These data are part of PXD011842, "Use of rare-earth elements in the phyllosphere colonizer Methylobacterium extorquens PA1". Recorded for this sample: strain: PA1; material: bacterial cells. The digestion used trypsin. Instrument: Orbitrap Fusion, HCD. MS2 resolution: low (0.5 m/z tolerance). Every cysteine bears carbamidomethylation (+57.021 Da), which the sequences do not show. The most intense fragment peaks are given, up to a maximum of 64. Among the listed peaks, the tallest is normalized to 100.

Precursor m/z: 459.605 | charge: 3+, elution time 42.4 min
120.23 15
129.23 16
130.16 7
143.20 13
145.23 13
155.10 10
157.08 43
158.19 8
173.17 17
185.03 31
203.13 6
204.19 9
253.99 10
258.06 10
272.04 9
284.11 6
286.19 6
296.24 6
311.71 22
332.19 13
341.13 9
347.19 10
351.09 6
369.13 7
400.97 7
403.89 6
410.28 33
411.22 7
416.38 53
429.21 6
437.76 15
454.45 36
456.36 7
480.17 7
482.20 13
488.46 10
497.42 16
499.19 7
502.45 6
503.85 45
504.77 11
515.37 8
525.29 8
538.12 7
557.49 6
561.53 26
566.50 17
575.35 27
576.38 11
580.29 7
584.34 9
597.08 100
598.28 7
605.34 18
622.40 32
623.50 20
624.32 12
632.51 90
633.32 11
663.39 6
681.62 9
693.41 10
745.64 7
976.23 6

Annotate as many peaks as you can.
272.04 y(2) +PR, 525.29 y(4) +PR, 622.40 y(5) +P, 311.71 y(5)++, 693.41 y(6) +A, 347.19 y(6)++, 403.89 y(7)++ +L, 454.45 y(8)++ +T, 503.85 y(9)++ +V, 561.53 y(10)++ +D, 597.08 y(11)++ +A, 632.51 y(12)++ +A, 185.03 b(2) +IA, 286.19 b(6)++, 410.28 y(3)-H2O, 605.34 y(5)-NH3, 157.08 a(2) or y(1)-H2O

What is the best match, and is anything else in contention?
{"IAADVTLAPPRPR": 0.99}

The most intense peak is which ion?
The signal at m/z 597.08 corresponds to y(11)++, namely the last 11 residues (ADVTLAPPRPR), charge 2+.

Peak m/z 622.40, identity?
At m/z 622.40: y(5), corresponding to the last 5 residues (PPRPR), charge 1+.

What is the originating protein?
ABC transporter (BK022_17900, A0A1S1P4S8), residues 216 to 228; number of other genes with the same peptide: 1.